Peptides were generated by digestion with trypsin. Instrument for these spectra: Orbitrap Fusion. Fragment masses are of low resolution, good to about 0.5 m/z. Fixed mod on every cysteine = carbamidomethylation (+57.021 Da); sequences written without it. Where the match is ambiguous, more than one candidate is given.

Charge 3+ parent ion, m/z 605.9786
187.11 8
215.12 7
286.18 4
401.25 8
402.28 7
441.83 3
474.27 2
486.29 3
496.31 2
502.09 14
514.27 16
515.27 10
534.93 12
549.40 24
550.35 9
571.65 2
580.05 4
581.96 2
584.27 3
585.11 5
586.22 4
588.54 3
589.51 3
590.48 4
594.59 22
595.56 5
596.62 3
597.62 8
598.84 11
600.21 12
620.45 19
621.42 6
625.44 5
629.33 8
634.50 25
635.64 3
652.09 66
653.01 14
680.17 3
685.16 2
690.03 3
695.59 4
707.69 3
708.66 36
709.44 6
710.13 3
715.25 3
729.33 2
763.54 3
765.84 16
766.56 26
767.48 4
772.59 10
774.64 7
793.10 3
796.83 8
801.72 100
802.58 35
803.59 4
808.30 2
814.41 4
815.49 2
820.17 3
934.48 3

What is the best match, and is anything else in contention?
DVADIDGKPEGVAFNIR
Assignment confidence: 99%

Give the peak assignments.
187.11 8 none
215.12 7 b2
286.18 4 b3
401.25 8 b4
402.28 7 none
441.83 3 none
474.27 2 none
486.29 3 none
496.31 2 b5-H2O
502.09 14 y9^2
514.27 16 b5
515.27 10 none
534.93 12 y15^3
549.40 24 y4
550.35 9 y4 M+1
571.65 2 none
580.05 4 none
581.96 2 none
584.27 3 none
585.11 5 none
586.22 4 none
588.54 3 none
589.51 3 none
590.48 4 none
594.59 22 y11^2
595.56 5 none
596.62 3 none
597.62 8 none
598.84 11 b12^2
600.21 12 precursor-H2O^3
620.45 19 y5
621.42 6 y5 M+1
625.44 5 none
629.33 8 b6
634.50 25 b13^2
635.64 3 none
652.09 66 y12^2
653.01 14 none
680.17 3 none
685.16 2 none
690.03 3 none
695.59 4 none
707.69 3 none
708.66 36 y13^2
709.44 6 none
710.13 3 none
715.25 3 none
729.33 2 none
763.54 3 none
765.84 16 y14^2
766.56 26 none
767.48 4 none
772.59 10 none
774.64 7 none
793.10 3 none
796.83 8 none
801.72 100 y15^2
802.58 35 none
803.59 4 none
808.30 2 none
814.41 4 b8
815.49 2 b8 M+1
820.17 3 none
934.48 3 none

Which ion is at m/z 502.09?
The peak at m/z 502.09 is the ion y9^2, which here means the last 9 residues (PEGVAFNIR), charge 2+.

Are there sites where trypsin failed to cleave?
The peptide contains none.

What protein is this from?
Cysteine desulfurase activator complex subunit SufB (ELLFYP34_00500, A0A6N3FNG3), residues 16 to 32 (not unique: other genes encoding it, 1).

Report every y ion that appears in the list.
y4, y5, y9, y11, y12, y13, y14 and y15.